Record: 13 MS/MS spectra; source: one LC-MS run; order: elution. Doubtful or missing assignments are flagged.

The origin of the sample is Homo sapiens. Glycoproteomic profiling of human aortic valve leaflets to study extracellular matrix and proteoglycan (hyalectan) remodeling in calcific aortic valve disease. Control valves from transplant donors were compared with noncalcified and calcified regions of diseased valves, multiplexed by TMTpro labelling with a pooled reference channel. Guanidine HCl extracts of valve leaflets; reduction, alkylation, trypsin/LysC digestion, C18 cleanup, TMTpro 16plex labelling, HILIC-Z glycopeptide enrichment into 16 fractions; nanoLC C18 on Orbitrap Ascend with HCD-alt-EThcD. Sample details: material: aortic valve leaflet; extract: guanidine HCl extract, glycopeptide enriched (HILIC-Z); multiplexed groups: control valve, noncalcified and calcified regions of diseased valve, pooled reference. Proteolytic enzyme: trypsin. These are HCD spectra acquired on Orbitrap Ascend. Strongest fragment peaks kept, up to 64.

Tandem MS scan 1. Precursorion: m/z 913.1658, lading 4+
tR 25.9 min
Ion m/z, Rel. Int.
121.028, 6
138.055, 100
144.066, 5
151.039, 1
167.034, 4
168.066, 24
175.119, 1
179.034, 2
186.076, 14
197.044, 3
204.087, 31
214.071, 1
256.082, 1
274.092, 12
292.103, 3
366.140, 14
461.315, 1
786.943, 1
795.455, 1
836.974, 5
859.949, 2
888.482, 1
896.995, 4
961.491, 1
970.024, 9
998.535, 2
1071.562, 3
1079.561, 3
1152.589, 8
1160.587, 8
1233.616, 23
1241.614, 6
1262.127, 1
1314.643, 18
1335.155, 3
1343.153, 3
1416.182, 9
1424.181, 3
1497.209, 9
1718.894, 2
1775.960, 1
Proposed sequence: (tmtpro)-RPASN(HexNAc4Hex5Fuc1NeuAc1)VSASIQR (very likely)
Calculated mass: 3648.6319 Da
Precursor neutral mass: 3648.634 Da
Residues whose order the peaks leave open: P2-A3, S4-Q11
What each peak is: {"138.06": "HexNAc fragment", "144.07": "HexNAc fragment", "168.07": "HexNAc-2H2O", "175.12": "y(1)", "186.08": "HexNAc-H2O", "204.09": "HexNAc", "274.09": "NeuAc-H2O", "292.10": "NeuAc", "366.14": "HexHexNAc", "461.32": "b(1)", "795.46": "Y0^2", "897.00": "Y1^2", "961.49": "y(9)", "970.02": "Y1+Fuc^2", "998.54": "Y2^2", "1071.56": "Y2+Fuc^2", "1079.56": "Y3^2", "1160.59": "Y4^2", "1241.61": "Y5^2"}

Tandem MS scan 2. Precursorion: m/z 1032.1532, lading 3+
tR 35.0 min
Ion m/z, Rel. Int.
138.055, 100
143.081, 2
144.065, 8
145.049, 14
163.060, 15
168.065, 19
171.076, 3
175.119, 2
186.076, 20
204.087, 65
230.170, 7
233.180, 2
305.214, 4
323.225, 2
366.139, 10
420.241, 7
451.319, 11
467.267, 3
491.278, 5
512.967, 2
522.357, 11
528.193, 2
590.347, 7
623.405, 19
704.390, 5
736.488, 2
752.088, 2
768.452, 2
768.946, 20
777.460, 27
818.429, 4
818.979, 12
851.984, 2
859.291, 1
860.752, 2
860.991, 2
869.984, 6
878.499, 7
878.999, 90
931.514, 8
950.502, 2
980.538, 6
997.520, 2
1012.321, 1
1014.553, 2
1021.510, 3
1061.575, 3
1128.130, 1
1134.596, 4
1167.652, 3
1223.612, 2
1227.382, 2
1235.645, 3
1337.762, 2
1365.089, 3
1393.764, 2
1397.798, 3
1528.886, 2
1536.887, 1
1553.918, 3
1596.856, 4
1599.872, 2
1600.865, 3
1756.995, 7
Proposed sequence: (tmtpro)-DAVNN(HexNAc2Hex7)ITAK(tmtpro) (very likely)
Calculated mass: 3093.4355 Da
Precursor neutral mass: 3093.438 Da
Residues whose order the peaks leave open: none
What each peak is: {"138.06": "HexNAc fragment", "144.07": "HexNAc fragment", "168.07": "HexNAc-2H2O", "186.08": "HexNAc-H2O", "204.09": "HexNAc", "305.21": "tag ion", "366.14": "HexHexNAc", "420.24": "b(1)", "451.32": "y(1)", "491.28": "b(2)", "522.36": "y(2)", "528.19": "Hex2HexNAc", "590.35": "b(3)", "623.41": "y(3)", "704.39": "b(4)", "736.49": "y(4)", "777.46": "Y0^2", "818.43": "b(5)", "879.00": "Y1^2", "931.51": "b(6)", "980.54": "Y2^2", "1014.55": "b(7)-H2O", "1061.58": "Y3^2", "1223.61": "Y5^2", "1553.92": "Y0", "1757.00": "Y1"}

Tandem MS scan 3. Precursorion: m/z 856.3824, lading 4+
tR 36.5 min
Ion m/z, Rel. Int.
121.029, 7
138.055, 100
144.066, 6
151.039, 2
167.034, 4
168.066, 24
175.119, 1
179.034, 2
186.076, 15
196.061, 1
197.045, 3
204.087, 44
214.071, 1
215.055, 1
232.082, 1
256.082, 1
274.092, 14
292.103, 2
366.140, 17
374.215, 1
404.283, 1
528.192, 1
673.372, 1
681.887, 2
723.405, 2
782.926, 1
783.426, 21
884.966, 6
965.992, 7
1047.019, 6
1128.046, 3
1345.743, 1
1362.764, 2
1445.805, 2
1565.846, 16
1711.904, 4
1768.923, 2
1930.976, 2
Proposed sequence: (tmtpro)-VLN(HexNAc4Hex5Fuc1NeuAc1)ASAEAQR (very likely)
Calculated mass: 3421.4937 Da
Precursor neutral mass: 3421.500 Da
Residues whose order the peaks leave open: L2-E7, A8-Q9
What each peak is: {"138.06": "HexNAc fragment", "144.07": "HexNAc fragment", "168.07": "HexNAc-2H2O", "175.12": "y(1)", "186.08": "HexNAc-H2O", "204.09": "HexNAc", "274.09": "NeuAc-H2O", "292.10": "NeuAc", "366.14": "HexHexNAc", "374.22": "y(3)", "404.28": "b(1)", "528.19": "Hex2HexNAc", "681.89": "Y0^2", "783.43": "Y1^2", "884.97": "Y2^2", "965.99": "Y3^2", "1047.02": "Y4^2", "1128.05": "Y5^2", "1362.76": "Y0", "1565.85": "Y1", "1711.90": "Y1+Fuc", "1768.92": "Y2", "1930.98": "Y3"}

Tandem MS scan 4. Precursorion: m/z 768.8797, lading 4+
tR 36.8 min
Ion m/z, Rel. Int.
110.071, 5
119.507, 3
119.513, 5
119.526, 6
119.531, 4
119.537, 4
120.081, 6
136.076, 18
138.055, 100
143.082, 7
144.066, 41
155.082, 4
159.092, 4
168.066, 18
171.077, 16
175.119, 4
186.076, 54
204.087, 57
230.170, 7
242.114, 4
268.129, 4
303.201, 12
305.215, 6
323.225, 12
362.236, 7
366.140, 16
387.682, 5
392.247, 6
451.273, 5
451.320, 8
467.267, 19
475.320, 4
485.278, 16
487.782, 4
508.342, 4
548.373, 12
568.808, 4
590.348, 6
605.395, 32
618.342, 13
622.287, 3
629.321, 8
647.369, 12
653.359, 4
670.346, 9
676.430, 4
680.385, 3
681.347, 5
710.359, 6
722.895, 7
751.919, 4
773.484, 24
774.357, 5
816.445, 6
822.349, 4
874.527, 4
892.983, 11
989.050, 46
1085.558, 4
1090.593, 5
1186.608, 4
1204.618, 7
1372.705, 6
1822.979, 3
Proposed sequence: (tmtpro)-SPEPTWTTPAPGK(tmtpro) and O-linked sugar of composition HexNAc3Hex3 (+1095.397 Da), position not fixed by the fragments (very likely)
Precursor neutral mass: 3071.490 Da
What each peak is: {"138.06": "HexNAc fragment", "144.07": "HexNAc fragment", "155.08": "internal PG", "159.09": "immonium W", "168.07": "HexNAc-2H2O", "186.08": "HexNAc-H2O", "204.09": "HexNAc", "303.20": "y(3)^2", "305.22": "tag ion", "366.14": "HexHexNAc", "392.25": "b(1)", "451.32": "y(1)", "508.34": "y(2)", "590.35": "a(3)", "605.40": "y(3)", "618.34": "b(3)", "676.43": "y(4)", "680.39": "y(10)^2", "773.48": "y(5)", "816.45": "b(5)", "874.53": "y(6)", "989.05": "Y0^2", "1085.56": "b(7)-H2O", "1090.59": "Y1^2", "1186.61": "b(8)-H2O", "1204.62": "b(8)", "1372.71": "b(10)"}

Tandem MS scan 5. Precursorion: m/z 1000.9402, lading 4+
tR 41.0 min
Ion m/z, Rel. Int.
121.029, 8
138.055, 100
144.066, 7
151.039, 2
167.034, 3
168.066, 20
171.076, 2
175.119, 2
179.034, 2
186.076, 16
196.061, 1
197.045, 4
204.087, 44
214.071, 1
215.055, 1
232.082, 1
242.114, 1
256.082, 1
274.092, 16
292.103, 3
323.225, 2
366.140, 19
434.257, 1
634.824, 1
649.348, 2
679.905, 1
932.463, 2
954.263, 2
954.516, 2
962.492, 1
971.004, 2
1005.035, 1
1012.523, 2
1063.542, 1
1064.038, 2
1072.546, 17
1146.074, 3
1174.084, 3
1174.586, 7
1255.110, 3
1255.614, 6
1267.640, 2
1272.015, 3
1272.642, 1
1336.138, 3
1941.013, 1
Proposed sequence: no reliable match
Precursor neutral mass: 3999.732 Da

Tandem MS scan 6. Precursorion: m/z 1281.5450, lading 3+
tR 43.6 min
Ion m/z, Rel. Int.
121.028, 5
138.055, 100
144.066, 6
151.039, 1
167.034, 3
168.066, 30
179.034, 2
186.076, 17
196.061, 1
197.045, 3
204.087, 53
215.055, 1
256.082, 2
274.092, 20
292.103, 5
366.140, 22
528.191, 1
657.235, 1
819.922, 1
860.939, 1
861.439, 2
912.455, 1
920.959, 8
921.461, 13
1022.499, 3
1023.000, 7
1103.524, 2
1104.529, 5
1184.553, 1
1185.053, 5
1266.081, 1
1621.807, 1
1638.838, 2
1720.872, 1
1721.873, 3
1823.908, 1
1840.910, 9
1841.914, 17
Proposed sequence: no peptide assigned
Precursor neutral mass: 3841.613 Da

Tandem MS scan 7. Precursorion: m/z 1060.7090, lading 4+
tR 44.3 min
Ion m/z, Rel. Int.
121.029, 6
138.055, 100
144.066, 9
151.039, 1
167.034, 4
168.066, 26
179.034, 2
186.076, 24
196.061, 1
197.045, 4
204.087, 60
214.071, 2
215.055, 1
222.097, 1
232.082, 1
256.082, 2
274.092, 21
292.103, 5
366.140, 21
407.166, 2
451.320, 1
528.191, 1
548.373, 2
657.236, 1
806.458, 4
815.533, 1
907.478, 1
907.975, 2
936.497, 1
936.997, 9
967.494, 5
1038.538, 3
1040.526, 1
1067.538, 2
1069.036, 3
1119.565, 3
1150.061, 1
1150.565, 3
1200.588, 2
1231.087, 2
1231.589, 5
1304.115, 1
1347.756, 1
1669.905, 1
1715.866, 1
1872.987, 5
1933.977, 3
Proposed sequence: (tmtpro)-VN(HexNAc5Hex6NeuAc2)C(cam)SVPEEK(tmtpro) (very likely)
Calculated mass: 4238.8048 Da
Precursor neutral mass: 4238.807 Da
Residues whose order the peaks leave open: V1-V5, P6-E8
What each peak is: {"138.06": "HexNAc fragment", "144.07": "HexNAc fragment", "168.07": "HexNAc-2H2O", "186.08": "HexNAc-H2O", "204.09": "HexNAc", "274.09": "NeuAc-H2O", "292.10": "NeuAc", "366.14": "HexHexNAc", "451.32": "y(1)", "528.19": "Hex2HexNAc", "657.24": "HexHexNAcNeuAc", "806.46": "y(4)", "937.00": "Y1^2", "1038.54": "Y2^2", "1119.57": "Y3^2", "1200.59": "Y4^2", "1669.91": "Y0", "1872.99": "Y1"}

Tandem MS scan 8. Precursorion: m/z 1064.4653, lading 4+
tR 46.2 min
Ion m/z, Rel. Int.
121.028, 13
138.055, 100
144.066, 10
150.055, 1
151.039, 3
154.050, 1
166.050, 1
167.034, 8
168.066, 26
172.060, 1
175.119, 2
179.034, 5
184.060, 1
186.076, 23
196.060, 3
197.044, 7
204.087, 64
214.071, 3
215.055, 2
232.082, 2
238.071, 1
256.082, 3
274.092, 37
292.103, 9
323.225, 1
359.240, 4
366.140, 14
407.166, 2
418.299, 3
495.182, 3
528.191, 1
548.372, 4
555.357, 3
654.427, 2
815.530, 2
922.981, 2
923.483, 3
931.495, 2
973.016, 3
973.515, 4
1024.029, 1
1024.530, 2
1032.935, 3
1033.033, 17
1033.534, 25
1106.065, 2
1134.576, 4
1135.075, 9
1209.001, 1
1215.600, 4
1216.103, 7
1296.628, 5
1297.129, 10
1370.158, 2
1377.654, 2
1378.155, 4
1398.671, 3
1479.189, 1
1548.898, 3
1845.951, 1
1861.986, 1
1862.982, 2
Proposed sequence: (tmtpro)-LHVGNYN(HexNAc5Hex4Fuc1NeuAc2)GTAGDALR selected as M+1 (very likely)
Calculated mass: 4252.8336 Da
Precursor neutral mass: 4253.832 Da (M+1 peak)
Residues whose order the peaks leave open: G4-D12, A13-L14
What each peak is: {"138.06": "HexNAc fragment", "144.07": "HexNAc fragment", "168.07": "HexNAc-2H2O", "175.12": "y(1)", "186.08": "HexNAc-H2O", "204.09": "HexNAc", "274.09": "NeuAc-H2O", "292.10": "NeuAc", "359.24": "y(3)", "366.14": "HexHexNAc", "418.30": "b(1)", "528.19": "Hex2HexNAc", "555.36": "b(2)", "654.43": "b(3)", "931.50": "Y0^2", "1033.03": "Y1^2", "1033.53": "Y1^2+i", "1106.07": "Y1+Fuc^2", "1134.58": "Y2^2", "1135.08": "Y2^2+i", "1215.60": "Y3^2", "1216.10": "Y3^2+i", "1296.63": "Y4^2", "1297.13": "Y4^2+i", "1377.65": "Y5^2", "1378.16": "Y5^2+i", "1861.99": "Y0", "1862.98": "Y0+i"}

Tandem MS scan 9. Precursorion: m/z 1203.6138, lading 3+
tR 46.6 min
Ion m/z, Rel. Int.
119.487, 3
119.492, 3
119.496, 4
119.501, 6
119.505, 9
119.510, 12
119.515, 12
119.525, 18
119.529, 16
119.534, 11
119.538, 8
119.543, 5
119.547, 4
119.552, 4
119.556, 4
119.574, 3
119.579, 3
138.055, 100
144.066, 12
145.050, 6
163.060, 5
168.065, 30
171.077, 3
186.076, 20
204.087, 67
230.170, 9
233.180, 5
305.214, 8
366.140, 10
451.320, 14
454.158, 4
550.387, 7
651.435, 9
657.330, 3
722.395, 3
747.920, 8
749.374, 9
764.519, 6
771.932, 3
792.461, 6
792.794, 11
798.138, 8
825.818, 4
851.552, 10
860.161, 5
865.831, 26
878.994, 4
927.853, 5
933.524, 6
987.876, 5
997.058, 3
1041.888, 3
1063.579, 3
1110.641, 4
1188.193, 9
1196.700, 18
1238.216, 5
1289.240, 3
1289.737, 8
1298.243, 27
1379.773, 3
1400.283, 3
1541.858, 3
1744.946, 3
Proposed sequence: (tmtpro)-SQNDK(tmtpro)FN(HexNAc2Hex5)VSLTVK(tmtpro) (very likely)
Calculated mass: 3607.8172 Da
Precursor neutral mass: 3607.820 Da
Residues whose order the peaks leave open: S1-D4, K5-V8
What each peak is: {"138.06": "HexNAc fragment", "144.07": "HexNAc fragment", "168.07": "HexNAc-2H2O", "186.08": "HexNAc-H2O", "204.09": "HexNAc", "305.21": "tag ion", "366.14": "HexHexNAc", "451.32": "y(1)", "550.39": "y(2)", "651.44": "y(3)", "749.37": "b(4)", "764.52": "y(4)", "798.14": "Y0^3", "851.55": "y(5)", "865.83": "Y1^3", "933.52": "Y2^3", "1196.70": "Y0^2", "1298.24": "Y1^2", "1541.86": "b(8)"}

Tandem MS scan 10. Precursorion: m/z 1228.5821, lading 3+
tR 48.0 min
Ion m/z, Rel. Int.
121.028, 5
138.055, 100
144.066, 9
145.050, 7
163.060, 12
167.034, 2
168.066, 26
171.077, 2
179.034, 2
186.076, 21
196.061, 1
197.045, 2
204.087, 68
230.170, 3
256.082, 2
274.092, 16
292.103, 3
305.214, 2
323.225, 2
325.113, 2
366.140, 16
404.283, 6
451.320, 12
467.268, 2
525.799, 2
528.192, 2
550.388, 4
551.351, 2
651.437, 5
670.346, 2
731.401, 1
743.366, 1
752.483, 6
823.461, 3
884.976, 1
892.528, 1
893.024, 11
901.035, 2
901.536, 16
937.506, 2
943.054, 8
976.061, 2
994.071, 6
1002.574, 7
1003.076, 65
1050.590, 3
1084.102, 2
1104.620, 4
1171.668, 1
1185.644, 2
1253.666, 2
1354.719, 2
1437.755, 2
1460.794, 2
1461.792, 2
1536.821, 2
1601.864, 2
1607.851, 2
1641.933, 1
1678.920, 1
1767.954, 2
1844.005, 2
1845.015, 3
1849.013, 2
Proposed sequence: (tmtpro)-VFGSQNLTTVK(tmtpro), glycosylated (about 1882 Da of glycan, composition uncertain) (very likely)
Precursor neutral mass: 3682.724 Da
What each peak is: {"138.06": "HexNAc fragment", "144.07": "HexNAc fragment", "168.07": "HexNAc-2H2O", "186.08": "HexNAc-H2O", "204.09": "HexNAc", "274.09": "NeuAc-H2O", "292.10": "NeuAc", "305.21": "tag ion", "366.14": "HexHexNAc", "404.28": "b(1)", "451.32": "y(1)", "528.19": "Hex2HexNAc", "550.39": "y(2)", "551.35": "b(2)", "651.44": "y(3)", "752.48": "y(4)", "823.46": "b(5)", "901.54": "Y0^2", "937.51": "b(6)", "1003.08": "Y1^2", "1050.59": "b(7)", "1104.62": "Y2^2", "1185.64": "Y3^2"}

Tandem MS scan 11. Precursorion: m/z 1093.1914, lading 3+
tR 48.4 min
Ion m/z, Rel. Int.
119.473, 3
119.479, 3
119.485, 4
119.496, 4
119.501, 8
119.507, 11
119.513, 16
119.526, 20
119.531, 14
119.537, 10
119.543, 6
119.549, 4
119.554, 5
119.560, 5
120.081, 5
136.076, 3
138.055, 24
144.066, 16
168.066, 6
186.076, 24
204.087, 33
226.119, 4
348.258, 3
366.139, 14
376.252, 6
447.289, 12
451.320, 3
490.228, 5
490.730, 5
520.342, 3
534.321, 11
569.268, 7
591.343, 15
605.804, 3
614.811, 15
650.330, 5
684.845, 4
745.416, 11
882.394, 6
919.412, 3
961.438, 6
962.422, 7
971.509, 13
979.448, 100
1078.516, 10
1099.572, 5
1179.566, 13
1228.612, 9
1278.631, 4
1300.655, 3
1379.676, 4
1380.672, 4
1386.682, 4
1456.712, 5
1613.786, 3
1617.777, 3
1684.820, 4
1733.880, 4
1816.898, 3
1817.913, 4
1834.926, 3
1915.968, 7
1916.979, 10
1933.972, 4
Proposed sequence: (tmtpro)-AASGPGPEQEASFTVTVPPSEGSSYR and O-linked sugar of composition HexNAc1Hex1 (+365.132 Da), position not fixed by the fragments (very likely)
Precursor neutral mass: 3276.552 Da
What each peak is: {"120.08": "immonium F", "136.08": "immonium Y", "138.06": "HexNAc fragment", "144.07": "HexNAc fragment", "168.07": "HexNAc-2H2O", "186.08": "HexNAc-H2O", "204.09": "HexNAc", "348.26": "a(1)", "366.14": "HexHexNAc", "376.25": "b(1)", "447.29": "b(2)", "490.23": "y(9)^2", "490.73": "y(9)^2+i", "534.32": "b(3)", "569.27": "y(5)", "591.34": "b(4)", "745.42": "b(6)", "882.39": "y(8)", "961.44": "y(9)-H2O", "962.42": "y(9)-NH3", "971.51": "b(8)", "979.45": "y(9)", "1078.52": "y(10)", "1099.57": "b(9)", "1179.57": "y(11)", "1228.61": "b(10)", "1278.63": "y(12)", "1379.68": "y(13)", "1380.67": "y(13)+i", "1386.68": "b(12)", "1456.71": "Y0^2", "1613.79": "y(15)", "1617.78": "b(14)-NH3", "1684.82": "y(16)", "1733.88": "b(15)", "1816.90": "b(16)-H2O", "1817.91": "b(16)-H2O+i", "1834.93": "b(16)", "1915.97": "b(17)-H2O", "1916.98": "b(17)-H2O+i", "1933.97": "b(17)"}

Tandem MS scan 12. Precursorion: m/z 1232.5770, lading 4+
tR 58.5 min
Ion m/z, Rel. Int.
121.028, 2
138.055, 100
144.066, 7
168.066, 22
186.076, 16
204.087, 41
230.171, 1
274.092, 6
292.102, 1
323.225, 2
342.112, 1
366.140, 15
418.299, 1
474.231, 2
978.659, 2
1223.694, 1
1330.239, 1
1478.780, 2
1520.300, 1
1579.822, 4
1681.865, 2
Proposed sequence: unassigned
Precursor neutral mass: 4926.279 Da

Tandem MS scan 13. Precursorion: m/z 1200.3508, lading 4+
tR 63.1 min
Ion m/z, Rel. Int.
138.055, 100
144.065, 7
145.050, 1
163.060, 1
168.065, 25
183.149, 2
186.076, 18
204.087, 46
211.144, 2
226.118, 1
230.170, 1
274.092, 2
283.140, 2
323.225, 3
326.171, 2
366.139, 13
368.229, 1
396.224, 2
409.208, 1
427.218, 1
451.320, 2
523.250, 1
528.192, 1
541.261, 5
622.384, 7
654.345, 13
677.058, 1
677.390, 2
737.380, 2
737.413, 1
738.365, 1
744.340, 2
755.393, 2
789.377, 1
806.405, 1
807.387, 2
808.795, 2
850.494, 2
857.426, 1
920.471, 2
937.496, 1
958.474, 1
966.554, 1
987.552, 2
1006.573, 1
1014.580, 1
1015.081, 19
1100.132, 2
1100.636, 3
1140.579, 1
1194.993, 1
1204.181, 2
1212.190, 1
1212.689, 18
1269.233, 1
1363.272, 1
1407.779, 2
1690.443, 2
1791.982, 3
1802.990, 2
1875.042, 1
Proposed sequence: no peptide assigned
Precursor neutral mass: 4797.374 Da